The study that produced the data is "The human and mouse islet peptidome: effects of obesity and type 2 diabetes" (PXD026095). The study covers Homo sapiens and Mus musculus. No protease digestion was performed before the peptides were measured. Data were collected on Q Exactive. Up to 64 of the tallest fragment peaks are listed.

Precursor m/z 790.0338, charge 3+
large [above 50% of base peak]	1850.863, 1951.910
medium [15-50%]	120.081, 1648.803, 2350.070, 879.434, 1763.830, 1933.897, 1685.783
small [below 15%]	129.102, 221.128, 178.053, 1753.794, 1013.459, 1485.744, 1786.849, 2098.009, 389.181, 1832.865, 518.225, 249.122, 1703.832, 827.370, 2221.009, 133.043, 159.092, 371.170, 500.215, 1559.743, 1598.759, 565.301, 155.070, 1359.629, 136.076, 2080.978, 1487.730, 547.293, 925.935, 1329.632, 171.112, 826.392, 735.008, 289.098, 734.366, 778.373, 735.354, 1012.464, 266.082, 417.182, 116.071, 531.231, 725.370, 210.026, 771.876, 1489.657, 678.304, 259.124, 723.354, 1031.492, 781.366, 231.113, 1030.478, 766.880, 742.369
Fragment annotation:
1850.863	y15
1951.910	y16
120.081	immonium F
1648.803	y13
879.434	y7
1763.830	y14
1933.897	y16-H2O
221.128	int TF-CO
1485.744	y12
1832.865	y15-H2O
518.225	b5
249.122	int TF
500.215	b5-H2O
136.076	immonium Y
2080.978	y17-H2O
925.935	y15²⁺
734.366	y12-H2O²⁺
1489.657	b13
231.113	int TF-H2O
Sequence: [Gln->pyro-Glu]-QGTFTSDYSKYLDSRRAQDF
Estimated confidence: 90%
PTMs: cyclisation to pyroglutamate on the N-terminus; Explained intensity: 62%; Cleavages seen: 6 of 19; Observed mass: 2367.080 Da